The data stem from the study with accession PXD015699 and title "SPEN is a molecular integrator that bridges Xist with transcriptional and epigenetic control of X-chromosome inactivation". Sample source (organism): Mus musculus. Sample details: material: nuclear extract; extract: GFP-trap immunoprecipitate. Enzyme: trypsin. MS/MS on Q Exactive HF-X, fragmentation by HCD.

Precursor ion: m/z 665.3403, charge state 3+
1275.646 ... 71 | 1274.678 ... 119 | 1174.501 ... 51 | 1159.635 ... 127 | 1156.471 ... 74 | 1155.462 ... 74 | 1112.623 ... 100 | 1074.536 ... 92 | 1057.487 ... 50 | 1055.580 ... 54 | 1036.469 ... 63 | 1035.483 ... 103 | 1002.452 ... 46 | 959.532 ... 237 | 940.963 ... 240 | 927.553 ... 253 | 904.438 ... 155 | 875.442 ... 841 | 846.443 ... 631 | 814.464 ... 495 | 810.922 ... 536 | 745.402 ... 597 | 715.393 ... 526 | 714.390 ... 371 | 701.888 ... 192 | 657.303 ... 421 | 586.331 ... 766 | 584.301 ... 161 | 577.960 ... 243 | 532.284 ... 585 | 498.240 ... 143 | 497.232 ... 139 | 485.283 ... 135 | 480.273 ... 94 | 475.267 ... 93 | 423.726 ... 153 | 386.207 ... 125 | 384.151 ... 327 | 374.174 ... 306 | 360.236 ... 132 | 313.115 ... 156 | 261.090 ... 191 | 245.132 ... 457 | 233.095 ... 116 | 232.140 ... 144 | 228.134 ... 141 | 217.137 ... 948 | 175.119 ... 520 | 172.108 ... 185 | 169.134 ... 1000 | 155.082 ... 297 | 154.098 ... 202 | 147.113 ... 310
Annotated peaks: y1 +R = 175.119; y4 +QTA = 475.267; y5 +G = 532.284; y8 +GEK = 846.443; y8^2 = 423.726; y9 +L = 959.532; y9^2 = 480.273; y11 +SL = 1159.635; y12 +D = 1274.678; y13^2 +K = 701.888; y14^2 +S = 745.402; y15^2 +M = 810.922; y16^2 +E = 875.442; y17^2 +M = 940.963; b2 +LM = 245.132; b3 +E = 374.174; b9 = 1035.483; y7-H2O^2 = 386.207; y10-NH3 = 1055.580; a2 = 217.137; ME-CO internal = 233.095; ME internal = 261.090
Assignment: LMEMSKDSLLGEKGQTAR
Probability correct: 0.99
PTMs: none
Formula: C82H144N24O29S2
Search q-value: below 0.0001
Residues whose order the peaks leave open: S8-L9, G11-K13, Q15-A17